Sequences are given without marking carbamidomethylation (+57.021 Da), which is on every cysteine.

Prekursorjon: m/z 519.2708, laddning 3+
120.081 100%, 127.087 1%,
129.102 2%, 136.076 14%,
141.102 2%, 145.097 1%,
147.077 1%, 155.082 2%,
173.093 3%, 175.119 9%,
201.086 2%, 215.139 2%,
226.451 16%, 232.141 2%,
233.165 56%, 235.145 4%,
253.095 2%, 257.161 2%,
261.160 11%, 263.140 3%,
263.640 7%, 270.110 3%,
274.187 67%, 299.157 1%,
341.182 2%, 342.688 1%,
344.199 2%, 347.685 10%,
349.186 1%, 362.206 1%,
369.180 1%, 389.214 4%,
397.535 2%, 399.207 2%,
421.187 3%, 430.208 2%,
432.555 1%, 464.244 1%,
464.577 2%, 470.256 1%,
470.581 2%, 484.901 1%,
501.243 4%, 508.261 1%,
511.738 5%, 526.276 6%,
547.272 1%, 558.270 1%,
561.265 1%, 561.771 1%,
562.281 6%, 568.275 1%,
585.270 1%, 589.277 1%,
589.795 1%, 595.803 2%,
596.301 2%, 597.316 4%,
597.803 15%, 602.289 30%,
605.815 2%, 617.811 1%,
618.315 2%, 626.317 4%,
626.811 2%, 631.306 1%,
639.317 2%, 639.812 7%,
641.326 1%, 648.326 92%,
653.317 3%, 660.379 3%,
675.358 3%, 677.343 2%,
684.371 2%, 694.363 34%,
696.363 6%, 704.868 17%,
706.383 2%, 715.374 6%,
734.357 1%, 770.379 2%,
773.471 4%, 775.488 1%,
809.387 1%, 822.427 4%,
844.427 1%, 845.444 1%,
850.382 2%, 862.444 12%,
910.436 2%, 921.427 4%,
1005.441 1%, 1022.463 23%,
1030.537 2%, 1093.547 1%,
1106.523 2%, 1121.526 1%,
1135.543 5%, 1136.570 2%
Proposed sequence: FLTAGRTDPAHDVR
Certainty: confident
Modifications: none | Explained intensity: 71% | Bonds covered: 12 of 13 | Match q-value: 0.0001 | Protein's organism: Homo sapiens | Neutral mass: 1554.791 Da | Stretches of unproven order: G5-R6
Fragment matches: imm(F) at 120.081, TA-CO internal at 145.097, TA-H2O internal at 155.082, TA internal at 173.093, y1 at 175.119, LT internal at 215.139, a2 at 233.165, HD internal at 253.095, y2-NH3 at 257.161, b2 at 261.160, y4^2 at 263.640, y2 at 274.187, y5^2 at 299.157, b3-H2O at 344.199, y6^2 at 347.685, b3 at 362.206, y3 at 389.214, GRTD internal at 430.208, y12^3 at 432.555, y4-H2O at 508.261, y4 at 526.276, y10^2 at 562.281, y5 at 597.316, y11^2 at 597.803, y12-H2O^2 at 639.317, y12-NH3^2 at 639.812, y12^2 at 648.326, y6-NH3 at 677.343, y6 at 694.363, y13-NH3^2 at 696.363, y13^2 at 704.868, y7 at 809.387, b8-H2O at 844.427, b8 at 862.444, y8 at 910.436, b10 at 1030.537, y10-NH3 at 1106.523

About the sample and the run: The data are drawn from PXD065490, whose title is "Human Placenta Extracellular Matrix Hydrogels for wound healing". The biological material was derived from Homo sapiens. Recorded for this sample: material: decellularized placental extracellular matrix. Digestion: trypsin. The spectra were recorded on Orbitrap Exploris 480.